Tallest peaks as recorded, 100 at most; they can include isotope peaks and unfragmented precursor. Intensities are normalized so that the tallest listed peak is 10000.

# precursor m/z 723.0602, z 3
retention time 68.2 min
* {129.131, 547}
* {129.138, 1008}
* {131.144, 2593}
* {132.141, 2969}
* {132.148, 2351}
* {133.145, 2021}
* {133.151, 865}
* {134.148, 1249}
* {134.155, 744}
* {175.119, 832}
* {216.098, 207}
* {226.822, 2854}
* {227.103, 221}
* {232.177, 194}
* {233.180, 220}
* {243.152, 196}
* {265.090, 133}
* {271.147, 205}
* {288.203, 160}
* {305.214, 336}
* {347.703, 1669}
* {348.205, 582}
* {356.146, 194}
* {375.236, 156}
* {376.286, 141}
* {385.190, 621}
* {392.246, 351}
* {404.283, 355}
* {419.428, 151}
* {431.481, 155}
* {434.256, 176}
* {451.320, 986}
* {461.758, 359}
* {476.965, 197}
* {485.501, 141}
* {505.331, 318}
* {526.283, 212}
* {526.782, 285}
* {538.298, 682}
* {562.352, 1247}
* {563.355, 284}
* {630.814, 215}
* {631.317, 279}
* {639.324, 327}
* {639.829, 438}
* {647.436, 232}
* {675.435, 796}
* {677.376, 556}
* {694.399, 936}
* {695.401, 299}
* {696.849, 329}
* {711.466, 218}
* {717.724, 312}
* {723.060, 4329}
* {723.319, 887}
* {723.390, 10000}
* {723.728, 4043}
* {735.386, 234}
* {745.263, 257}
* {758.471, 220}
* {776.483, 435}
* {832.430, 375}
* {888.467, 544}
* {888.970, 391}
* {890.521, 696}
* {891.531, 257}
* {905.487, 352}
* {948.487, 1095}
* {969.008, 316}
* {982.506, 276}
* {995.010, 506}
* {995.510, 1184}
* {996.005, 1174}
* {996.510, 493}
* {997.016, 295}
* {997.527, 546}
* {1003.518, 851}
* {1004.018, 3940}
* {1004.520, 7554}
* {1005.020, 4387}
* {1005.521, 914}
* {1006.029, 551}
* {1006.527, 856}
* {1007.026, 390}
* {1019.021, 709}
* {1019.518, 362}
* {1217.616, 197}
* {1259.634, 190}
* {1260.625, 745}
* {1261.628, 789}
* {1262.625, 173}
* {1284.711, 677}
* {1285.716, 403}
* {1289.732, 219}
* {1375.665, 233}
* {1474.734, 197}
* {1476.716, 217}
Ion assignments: 175.119 is y1 +R, 288.203 is y2 +L, 375.236 is y3 +S, 538.298 is y4 +Y, 694.399 is y5 +R, 347.703 is y5^2+, 461.758 is y7^2+ +ID, 526.283 is y8^2+ +E, 639.324 is y10^2+ +PE, 888.467 is y15^2+, 392.246 is b1 +(tmtpro)-S, 505.331 is b2 +L, 562.352 is b3 +G, 675.435 is b4 +I, 776.483 is b5 +T, 890.521 is b6 +N, 677.376 is y5-NH3, 905.487 is y7-NH3, 1259.634 is y10-H2O, 1260.625 is y10-NH3, 630.814 is y10-NH3^2+, 1474.734 is y12-H2O, 758.471 is b5-H2O, 647.436 is a4, 723.060 is precursor^3+, 356.146 is int PEE, 305.214 is tag ion, 129.131 is reporter ion, 129.138 is reporter ion, 131.144 is reporter ion, 132.141 is reporter ion, 132.148 is reporter ion, 133.145 is reporter ion, 133.151 is reporter ion, 134.148 is reporter ion, 134.155 is reporter ion, 348.205 is y5^2+ isotope, 563.355 is b3 isotope, 631.317 is y10-NH3^2+ isotope, 639.829 is y10^2+ isotope, 695.401 is y5 isotope, 723.390 is precursor^3+ isotope, 723.728 is precursor^3+ 2nd isotope, 888.970 is y15^2+ isotope, 891.531 is b6 isotope, 1261.628 is y10-NH3 isotope, 1262.625 is y10-NH3 2nd isotope
Top candidate: (tmtpro)-SLGITNPEEIDRYSLR - 99%
Bond coverage: 13 of 15 | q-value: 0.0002 | Observed mass: 2166.159 Da

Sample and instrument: Protease for the digest: trypsin. Recorded on Orbitrap Fusion Lumos.